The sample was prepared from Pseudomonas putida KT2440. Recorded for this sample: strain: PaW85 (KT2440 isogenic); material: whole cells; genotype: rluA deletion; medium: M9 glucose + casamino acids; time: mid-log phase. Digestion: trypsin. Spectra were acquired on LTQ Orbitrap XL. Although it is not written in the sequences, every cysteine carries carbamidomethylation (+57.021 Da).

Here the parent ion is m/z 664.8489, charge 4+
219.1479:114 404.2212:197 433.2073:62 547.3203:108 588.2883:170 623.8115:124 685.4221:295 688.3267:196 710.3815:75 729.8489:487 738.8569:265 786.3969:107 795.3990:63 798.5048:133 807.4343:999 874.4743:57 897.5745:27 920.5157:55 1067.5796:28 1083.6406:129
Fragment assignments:
807.4343: y7
729.8489: b13-H2O^2
738.8569: b13^2
404.2212: y7^2
688.3267: b12^2
588.2883: b10^2
623.8115: b11^2
547.3203: y5
786.3969: b14-H2O^2
710.3815: y6
795.3990: b14^2
433.2073: int. PYAT
920.5157: y8
1067.5796: y9
Putative peptide: GRPHQLEELDAETLFLPYATSLR
Chance of being right: 0.90
Error: +0.3 ppm; Share of listed intensity explained: 80%; Bonds covered: 9 of 22; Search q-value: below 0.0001; Residues the ladder does not order: G1-D10, A19-R23